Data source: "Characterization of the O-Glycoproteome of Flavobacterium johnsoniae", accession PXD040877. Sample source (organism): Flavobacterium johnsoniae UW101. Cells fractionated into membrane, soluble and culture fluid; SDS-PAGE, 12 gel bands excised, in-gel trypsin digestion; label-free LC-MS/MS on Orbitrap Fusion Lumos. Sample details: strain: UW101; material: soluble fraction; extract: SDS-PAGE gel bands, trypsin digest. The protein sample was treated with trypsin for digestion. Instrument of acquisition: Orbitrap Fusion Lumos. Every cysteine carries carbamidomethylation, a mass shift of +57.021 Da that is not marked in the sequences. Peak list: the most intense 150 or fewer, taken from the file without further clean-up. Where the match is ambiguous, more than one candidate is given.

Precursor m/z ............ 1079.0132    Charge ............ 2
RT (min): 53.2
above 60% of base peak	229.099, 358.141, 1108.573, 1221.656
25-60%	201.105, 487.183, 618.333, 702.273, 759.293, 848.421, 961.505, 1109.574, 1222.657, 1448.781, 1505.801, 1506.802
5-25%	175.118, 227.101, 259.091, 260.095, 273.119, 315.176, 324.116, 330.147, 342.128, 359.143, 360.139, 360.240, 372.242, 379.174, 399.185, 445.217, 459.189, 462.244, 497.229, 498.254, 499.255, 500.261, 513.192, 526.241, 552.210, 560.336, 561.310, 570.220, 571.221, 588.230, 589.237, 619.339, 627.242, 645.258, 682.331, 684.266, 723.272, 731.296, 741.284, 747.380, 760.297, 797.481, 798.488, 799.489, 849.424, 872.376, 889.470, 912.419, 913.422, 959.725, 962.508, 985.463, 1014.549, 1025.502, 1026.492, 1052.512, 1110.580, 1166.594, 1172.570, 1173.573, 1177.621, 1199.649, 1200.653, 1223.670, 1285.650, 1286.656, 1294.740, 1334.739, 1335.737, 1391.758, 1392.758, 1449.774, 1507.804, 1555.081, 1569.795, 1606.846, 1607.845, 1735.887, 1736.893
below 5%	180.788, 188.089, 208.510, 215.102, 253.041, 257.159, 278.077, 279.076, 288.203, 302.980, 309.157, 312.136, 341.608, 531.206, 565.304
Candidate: [Delta:H(2)C(2)]-MAEETGGGILFITEGVFGM[Oxidation]R, fairly high
Modifications: an acetaldehyde adduct on the N-terminus and oxidation on M19; Calculated monoisotopic mass: 2156.0282 Da; Precursor mass error: -7.6 ppm; Matched intensity: 83%; Bonds covered: 14 of 19; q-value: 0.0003; Protein: 8-amino-7-oxononanoate synthase (Fjoh_2419, A5FH75); Position in protein: 175-194; Order not shown by the fragments: M1-A2, T13-E14, G15-V16, G18-M19
Interpreted peaks: 175.118 = y1; 201.105 = a2; 229.099 = b2; 259.091 = EE internal; 273.119 = TGGG internal; 315.176 = y3-64; 330.147 = a3; 342.128 = EET-18 internal; 358.141 = b3; 359.143 = b3+i; 360.139 = EET internal; 379.174 = y3; 459.189 = a4; 462.244 = y4-64; 487.183 = b4; 526.241 = y4; 561.310 = y5-64; 570.220 = b5-18; 571.221 = b5-18+i; 588.230 = b5; 589.237 = b5+i; 618.333 = y6-64; 619.339 = y6-64+i; 627.242 = b6-18; 682.331 = y6; 684.266 = b7-18; 702.273 = b7; 731.296 = a8; 741.284 = b8-18; 759.293 = b8; 760.297 = b8+i; 848.421 = y8-64; 849.424 = y8-64+i; 872.376 = b9; 912.419 = y8; 913.422 = y8+i; 961.505 = y9-64; 962.508 = y9-64+i; 985.463 = b10; 1025.502 = y9; 1108.573 = y10-64; 1109.574 = y10-64+i; 1110.580 = y10-64+2i; 1172.570 = y10; 1173.573 = y10+i; 1221.656 = y11-64; 1222.657 = y11-64+i; 1223.670 = y11-64+2i; 1285.650 = y11; 1286.656 = y11+i; 1334.739 = y12-64; 1335.737 = y12-64+i; 1391.758 = y13-64; 1392.758 = y13-64+i; 1448.781 = y14-64; 1449.774 = y14-64+i; 1505.801 = y15-64; 1506.802 = y15-64+i; 1507.804 = y15-64+2i; 1569.795 = y15; 1606.846 = y16-64; 1607.845 = y16-64+i; 1735.887 = y17-64; 1736.893 = y17-64+i